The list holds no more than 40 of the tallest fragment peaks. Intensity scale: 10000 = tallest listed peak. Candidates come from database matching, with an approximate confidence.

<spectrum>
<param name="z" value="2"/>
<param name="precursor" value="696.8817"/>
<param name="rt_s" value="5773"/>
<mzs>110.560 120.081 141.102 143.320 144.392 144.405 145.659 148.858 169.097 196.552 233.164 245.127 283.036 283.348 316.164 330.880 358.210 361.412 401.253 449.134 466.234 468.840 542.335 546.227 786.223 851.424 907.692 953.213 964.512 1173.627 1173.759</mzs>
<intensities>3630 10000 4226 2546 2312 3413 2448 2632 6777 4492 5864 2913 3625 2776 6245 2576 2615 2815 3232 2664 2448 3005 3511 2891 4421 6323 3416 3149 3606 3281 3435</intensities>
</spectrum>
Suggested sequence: APFIITC(cam)VGSVTK
Conf.: highly likely, 90%
PTMs: carbamidomethylation on C7
Theoretical neutral mass: 1391.7483 Da
Share of listed intensity explained: 37%
Bonds covered: 4 of 12
Protein match: Bifunctional protein GlmU-like (LOC115573760, A0A671WBG5)
Species: Sparus aurata
Precursor neutral mass: 1391.749 Da
Peak annotations: [(120.081, "immonium F"), (141.102, "a2"), (169.097, "b2"), (316.164, "b3"), (358.210, "int(PFI)"), (542.335, "b5"), (851.424, "y8"), (964.512, "y9")]

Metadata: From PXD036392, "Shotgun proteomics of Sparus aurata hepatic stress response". The sample derives from Sparus aurata. Experimental condition: material: liver; trial: net handling; time: 45 days. Proteins were cut into peptides with trypsin. Recorded on Q Exactive.